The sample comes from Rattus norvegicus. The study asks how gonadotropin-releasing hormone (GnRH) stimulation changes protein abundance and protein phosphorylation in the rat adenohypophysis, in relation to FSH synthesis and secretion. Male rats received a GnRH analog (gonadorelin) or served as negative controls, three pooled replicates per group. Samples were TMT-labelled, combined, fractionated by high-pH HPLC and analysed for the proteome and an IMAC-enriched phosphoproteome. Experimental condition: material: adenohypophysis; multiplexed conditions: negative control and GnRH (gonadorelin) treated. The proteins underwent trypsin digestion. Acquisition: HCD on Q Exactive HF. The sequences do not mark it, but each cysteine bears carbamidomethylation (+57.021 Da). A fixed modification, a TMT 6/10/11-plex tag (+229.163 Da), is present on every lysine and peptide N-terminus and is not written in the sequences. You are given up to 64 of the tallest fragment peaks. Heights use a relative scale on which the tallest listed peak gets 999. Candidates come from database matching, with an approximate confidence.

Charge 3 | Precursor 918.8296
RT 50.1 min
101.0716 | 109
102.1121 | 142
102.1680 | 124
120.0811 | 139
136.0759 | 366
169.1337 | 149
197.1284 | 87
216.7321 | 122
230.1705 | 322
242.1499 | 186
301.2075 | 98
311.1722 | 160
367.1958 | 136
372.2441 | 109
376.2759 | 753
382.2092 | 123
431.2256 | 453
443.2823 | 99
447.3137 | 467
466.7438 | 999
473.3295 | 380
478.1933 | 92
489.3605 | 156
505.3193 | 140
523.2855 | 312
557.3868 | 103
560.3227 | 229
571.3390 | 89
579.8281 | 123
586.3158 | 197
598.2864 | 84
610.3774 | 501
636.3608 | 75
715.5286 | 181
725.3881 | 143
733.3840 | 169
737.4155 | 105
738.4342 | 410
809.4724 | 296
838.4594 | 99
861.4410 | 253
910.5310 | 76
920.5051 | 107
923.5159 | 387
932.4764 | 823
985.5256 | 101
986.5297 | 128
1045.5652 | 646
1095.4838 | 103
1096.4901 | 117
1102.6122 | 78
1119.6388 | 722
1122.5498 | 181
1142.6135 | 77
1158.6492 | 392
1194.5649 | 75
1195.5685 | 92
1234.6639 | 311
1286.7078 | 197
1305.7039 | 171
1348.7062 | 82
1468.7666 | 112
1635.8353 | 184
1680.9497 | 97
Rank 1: NNQFQALLQYADPVNAQYAK
Estimated probability: 99%
Formula: C119[13C]8H194N30[15N]2O36 | Precursor mass error: +4.6 ppm | Backbone bonds with an ion: 16 of 19 | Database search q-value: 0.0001 | Precursor neutral mass: 2753.467 Da | Residues the ladder does not order: N1-Q3, P13-V14
Ion assignments:
b6: 932.4764
y1: 376.2759
y8: 1119.6388
b7: 1045.5652
y3: 610.3774
y2: 447.3137
y4: 738.4342
b8: 1158.6492
y6: 923.5159
immonium Y: 136.0759
cleaved tag: 230.1705
y9: 1234.6639
y5: 809.4724
b5: 861.4410
y8(2+): 560.3227
b9: 1286.7078
b3: 586.3158
int. LQ: 242.1499
b12: 1635.8353
y10: 1305.7039
b4: 733.3840
int. PVN: 311.1722
int. PV-CO: 169.1337
immonium F: 120.0811
int. PVNA: 382.2092
y11: 1468.7666
immonium Q: 101.0716
int. QYAD: 478.1933
int. PV: 197.1284
y8-NH3: 1102.6122
Further peaks fit a co-eluting peptide: AAAQCYIDLIIK, 2+, precursor 919.04. Ions: b2 372.2441, b3 443.2823, y2 489.3605, b4 571.3390, y4 715.5286, b8 1122.5498